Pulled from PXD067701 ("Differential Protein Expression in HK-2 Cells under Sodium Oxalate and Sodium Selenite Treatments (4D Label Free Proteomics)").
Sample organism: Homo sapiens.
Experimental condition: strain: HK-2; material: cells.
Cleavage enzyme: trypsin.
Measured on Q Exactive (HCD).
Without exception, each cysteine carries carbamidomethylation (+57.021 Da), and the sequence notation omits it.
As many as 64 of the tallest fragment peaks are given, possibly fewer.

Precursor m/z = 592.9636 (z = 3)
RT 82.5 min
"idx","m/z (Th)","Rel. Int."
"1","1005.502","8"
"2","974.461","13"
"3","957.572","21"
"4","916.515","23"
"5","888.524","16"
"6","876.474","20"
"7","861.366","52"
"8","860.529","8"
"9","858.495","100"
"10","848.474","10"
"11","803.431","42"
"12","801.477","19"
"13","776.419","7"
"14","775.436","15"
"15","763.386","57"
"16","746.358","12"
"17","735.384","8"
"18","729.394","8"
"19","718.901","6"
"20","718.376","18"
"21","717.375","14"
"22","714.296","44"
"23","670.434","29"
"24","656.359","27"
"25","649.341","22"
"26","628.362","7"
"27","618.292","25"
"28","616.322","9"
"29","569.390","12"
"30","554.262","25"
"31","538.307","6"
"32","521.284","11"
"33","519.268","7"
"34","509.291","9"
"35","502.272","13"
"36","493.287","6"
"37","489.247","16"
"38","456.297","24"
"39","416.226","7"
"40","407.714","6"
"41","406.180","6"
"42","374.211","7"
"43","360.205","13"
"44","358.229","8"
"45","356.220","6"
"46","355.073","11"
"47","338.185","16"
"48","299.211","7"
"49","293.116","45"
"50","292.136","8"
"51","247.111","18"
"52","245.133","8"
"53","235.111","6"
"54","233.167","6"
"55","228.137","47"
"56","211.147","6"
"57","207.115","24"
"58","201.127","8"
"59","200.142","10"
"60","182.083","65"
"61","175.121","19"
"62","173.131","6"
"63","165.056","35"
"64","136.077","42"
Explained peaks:
- y(1), 175.121
- y(2), 338.185
- y(4), 554.262
- y(5), 714.296
- y(6), 861.366
- y(7), 974.461
- b(5), 509.291
- b(6), 656.359
- b(7), 803.431
- b(8), 916.515
- a(6), 628.362
- a(7), 775.436
- a(8), 888.524
- imm. Y, 136.077
Candidate: RPPSAFFLFCSEYR
Probability: 0.99
Chemical formula: C83H117N21O21S | Monoisotopic mass: 1775.8454 Da | Mass error: +13.3 ppm | Share of listed intensity explained: 29% | Bond coverage: 8 of 13 | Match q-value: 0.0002 | From protein: High mobility group protein B1 (HMGB1, P09429) | Order not fixed by the main ion series: R1-A5, S11-E12